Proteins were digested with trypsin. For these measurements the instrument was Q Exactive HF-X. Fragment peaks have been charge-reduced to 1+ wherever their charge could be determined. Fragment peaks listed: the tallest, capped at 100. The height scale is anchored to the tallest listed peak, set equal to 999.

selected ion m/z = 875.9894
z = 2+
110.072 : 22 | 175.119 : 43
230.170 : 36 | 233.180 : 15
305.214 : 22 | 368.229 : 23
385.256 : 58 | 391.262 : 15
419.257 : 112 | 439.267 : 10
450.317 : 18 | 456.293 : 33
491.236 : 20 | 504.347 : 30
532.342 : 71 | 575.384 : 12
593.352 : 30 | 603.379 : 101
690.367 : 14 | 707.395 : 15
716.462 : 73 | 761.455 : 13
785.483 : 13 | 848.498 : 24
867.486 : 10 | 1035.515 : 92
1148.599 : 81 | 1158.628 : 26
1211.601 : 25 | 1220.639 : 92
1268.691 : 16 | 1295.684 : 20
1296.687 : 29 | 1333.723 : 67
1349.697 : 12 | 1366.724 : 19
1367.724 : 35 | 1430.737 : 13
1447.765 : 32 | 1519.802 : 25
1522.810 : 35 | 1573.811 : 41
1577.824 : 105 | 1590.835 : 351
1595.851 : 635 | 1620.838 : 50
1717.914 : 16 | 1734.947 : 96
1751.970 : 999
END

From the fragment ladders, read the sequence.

With m/z 875.9894 and charge 2+, the precursor has a neutral mass of 1749.964 Da.

y-ion series, C-terminus onward, starting at 19.018 (water plus a proton):
y1 175.119: +156.101 = R
y3 385.256: +210.137 = perhaps L/I + P (order unknown)
y4 456.293: +71.037 = A
y5 593.352: +137.059 = H
y6 707.395: +114.043 = N
y ion 1035.515: +328.120 = an open gap
y ion 1148.599: +113.084 = L/I
Subtracting the last y ion from MH+: 602.37 = an open gap

Start at 1.007 (a proton) and follow the b series from the N-terminus:
b1 419.257: +418.250 = N with the terminal +304.21
b2 532.342: +113.085 = L/I
b3 603.379: +71.037 = A
b4 716.462: +113.083 = L/I
b ion 1158.628: +442.166 = an open gap
b ion 1295.684: +137.056 = H
b ion 1366.724: +71.040 = A
Last b ion to whole peptide (MH+, less water): 366.24 = an open gap

Partial sequence: (+304.21)-NLAL{328.120}NHA{210.137}R. Each L may be isoleucine.

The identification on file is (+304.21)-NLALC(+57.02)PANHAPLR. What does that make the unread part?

- C(+57.02)PA: calculated 328.121, observed 328.120
- PL: calculated 210.137, observed 210.137
The whole peptide comes to 1749.963 Da, against 1749.964 measured.

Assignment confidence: 99%
Fragment annotation:
mz,ion
110.072,imm. H
175.119,y(1)
305.214,intact tag
368.229,y(3)-NH3
385.256,y(3)
391.262,a(1)
419.257,b(1)
439.267,y(4)-NH3
456.293,y(4)
491.236,internal-PANHA
504.347,a(2)
532.342,b(2)
575.384,a(3)
593.352,y(5)
603.379,b(3)
690.367,y(6)-NH3
707.395,y(6)
716.462,b(4)
1035.515,y(9)
1148.599,y(10)
1158.628,b(8)
1295.684,b(9)
1296.687,b(9) isotope
1349.697,b(10)-NH3
1366.724,b(10)